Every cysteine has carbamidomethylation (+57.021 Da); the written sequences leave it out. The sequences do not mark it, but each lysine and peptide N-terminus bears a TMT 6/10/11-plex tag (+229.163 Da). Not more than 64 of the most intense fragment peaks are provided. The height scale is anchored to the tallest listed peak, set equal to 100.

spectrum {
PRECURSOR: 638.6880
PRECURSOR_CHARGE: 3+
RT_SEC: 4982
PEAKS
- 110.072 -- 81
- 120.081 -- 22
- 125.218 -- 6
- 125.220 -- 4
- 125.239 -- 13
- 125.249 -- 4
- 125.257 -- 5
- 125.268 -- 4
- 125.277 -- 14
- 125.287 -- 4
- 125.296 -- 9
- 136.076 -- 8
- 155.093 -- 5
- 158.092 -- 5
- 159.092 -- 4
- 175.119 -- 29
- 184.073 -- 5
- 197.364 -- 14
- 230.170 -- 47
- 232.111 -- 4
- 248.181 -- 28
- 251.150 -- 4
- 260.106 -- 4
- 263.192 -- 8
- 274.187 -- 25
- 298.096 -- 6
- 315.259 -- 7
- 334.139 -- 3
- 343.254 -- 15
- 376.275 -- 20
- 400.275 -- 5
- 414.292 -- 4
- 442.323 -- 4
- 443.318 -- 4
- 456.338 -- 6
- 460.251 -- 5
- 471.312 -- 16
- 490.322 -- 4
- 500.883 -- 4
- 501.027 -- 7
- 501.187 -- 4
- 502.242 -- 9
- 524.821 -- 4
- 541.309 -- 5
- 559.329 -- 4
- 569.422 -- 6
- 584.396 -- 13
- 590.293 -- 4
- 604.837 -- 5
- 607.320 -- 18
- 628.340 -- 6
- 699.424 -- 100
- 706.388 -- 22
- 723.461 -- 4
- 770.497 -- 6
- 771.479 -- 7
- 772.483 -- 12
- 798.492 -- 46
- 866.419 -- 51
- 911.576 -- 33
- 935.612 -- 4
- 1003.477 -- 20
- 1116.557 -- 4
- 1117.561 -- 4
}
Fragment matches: 175.12 = y1; 274.19 = y2; 460.25 = y4; 607.32 = y5; 706.39 = y6; 866.42 = y7; 1003.48 = y8; 502.24 = y8++; 1116.56 = y9; 343.25 = b1; 400.28 = b2; 471.31 = b3; 584.40 = b4; 699.42 = b5; 798.49 = b6; 911.58 = b7; 524.82 = b8++; 604.84 = b9++; 158.09 = y1-NH3; 590.29 = y5-NH3; 315.26 = a1; 443.32 = a3; 770.50 = a6; 232.11 = int CV-CO; 251.15 = int LH; 260.11 = int CV; 298.10 = int HC; 334.14 = int FGE; 110.07 = Imm-H; 120.08 = Imm-F; 230.17 = cleaved tag; 1117.56 = y9 isotope
Likeliest peptide: LGALDVLHCVFGEVR
Match confidence: near certain
Modifications: only the fixed ones
Chemical formula: C83[13C]4H141N22[15N]O23S
From protein: Plexin b2a, tandem duplicate 1 (LOC115542582, A0A8C5BC68)
Position in protein: 580-594
Organism: Gadus morhua
Precursor neutral mass: 1913.042 Da

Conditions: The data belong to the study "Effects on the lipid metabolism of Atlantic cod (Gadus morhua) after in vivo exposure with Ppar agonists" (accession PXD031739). The sample originates from Gadus morhua. Juvenile male Atlantic cod were injected with the Ppar agonists WY-14,643 or GW501516 at low and high dose, or with solvent control. Liver proteomics with TMT 10-plex labelling was used to study effects on lipid metabolism. Sample details: material: liver. Protease used: trypsin. MS2 spectra: HCD, acquired on Q Exactive.